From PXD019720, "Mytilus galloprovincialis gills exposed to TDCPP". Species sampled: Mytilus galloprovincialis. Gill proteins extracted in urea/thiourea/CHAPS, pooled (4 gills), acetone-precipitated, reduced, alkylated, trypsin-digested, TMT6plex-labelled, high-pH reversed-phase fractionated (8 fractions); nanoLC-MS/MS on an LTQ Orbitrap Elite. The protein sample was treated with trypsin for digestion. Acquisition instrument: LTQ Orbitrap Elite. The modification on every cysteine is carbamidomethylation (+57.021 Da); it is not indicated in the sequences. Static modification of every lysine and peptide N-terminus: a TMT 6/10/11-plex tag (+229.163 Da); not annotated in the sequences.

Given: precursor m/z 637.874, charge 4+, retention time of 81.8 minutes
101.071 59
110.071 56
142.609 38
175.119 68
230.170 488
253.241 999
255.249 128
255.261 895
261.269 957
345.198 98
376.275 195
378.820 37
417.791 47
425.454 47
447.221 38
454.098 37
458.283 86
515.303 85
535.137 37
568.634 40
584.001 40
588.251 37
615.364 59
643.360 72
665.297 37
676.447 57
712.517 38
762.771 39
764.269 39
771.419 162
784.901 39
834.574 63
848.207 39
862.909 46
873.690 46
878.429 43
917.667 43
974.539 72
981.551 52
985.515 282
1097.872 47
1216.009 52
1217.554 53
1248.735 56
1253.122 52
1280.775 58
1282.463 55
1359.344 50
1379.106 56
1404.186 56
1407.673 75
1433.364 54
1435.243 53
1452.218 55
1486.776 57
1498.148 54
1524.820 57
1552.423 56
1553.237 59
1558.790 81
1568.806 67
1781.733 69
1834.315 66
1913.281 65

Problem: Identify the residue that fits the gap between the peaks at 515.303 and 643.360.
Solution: The residue mass of glutamine (Q) is 128.059, which matches the gap of 128.057.

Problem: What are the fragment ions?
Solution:
- immonium Q, 101.071
- tag ion, 230.170
- b1, 345.198
- y1, 376.275
- y3²⁺, 417.791
- b2, 458.283
- b3, 515.303
- a4, 615.364
- b4, 643.360
- b5, 771.419
- y3, 834.574
- b7, 985.515

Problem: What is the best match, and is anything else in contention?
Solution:
1) DLGQQVDQKEDTKK, confident

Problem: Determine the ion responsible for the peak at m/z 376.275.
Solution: Assignment for m/z 376.275: y1, i.e. the last residue (K), charge 1+.